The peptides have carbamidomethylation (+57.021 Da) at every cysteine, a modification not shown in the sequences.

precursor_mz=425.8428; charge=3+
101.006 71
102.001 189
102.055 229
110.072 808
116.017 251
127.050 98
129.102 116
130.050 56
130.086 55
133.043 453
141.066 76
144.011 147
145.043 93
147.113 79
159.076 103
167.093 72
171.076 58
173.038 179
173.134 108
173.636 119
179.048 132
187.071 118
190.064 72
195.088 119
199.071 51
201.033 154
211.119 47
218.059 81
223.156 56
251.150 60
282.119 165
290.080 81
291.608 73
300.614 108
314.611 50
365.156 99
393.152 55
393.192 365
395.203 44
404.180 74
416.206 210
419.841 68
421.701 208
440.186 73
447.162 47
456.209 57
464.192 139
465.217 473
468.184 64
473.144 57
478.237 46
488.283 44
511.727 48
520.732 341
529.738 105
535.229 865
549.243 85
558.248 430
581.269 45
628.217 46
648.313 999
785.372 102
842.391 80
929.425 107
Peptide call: CGESGHLAREC - 0.99
Theoretical neutral mass: 1274.5132 Da
Matched intensity: 71%
Taxon: Homo sapiens
Stretches of unproven order: R9-E10
Interpreted peaks: 102.055 (imm(E)), 110.072 (imm(H)), 133.043 (a1), 159.076 (int(GE-CO)), 167.093 (int(GH-CO)), 179.048 (y1), 187.071 (int(GE)), 190.064 (a2), 195.088 (int(GH)), 218.059 (b2), 223.156 (int(HL-CO)), 251.150 (int(HL)), 282.119 (int(SGH)), 290.080 (y2-H2O), 314.611 (b6(2+)), 393.192 (y6(2+)), 395.203 (int(SGHL)), 419.841 (precursor-H2O(3+)), 421.701 (y7(2+)), 447.162 (y3-NH3), 456.209 (y8-H2O(2+)), 464.192 (y3), 465.217 (y8(2+)), 473.144 (b5-H2O), 520.732 (y9-H2O(2+)), 529.738 (y9(2+)), 535.229 (y4), 549.243 (b10(2+)), 558.248 (y10(2+)), 628.217 (b6), 648.313 (y5), 785.372 (y6), 842.391 (y7), 929.425 (y8)

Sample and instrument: The sample was obtained from Homo sapiens. The sample: method: Q Exactive, LC-MS/MS. These are HCD spectra.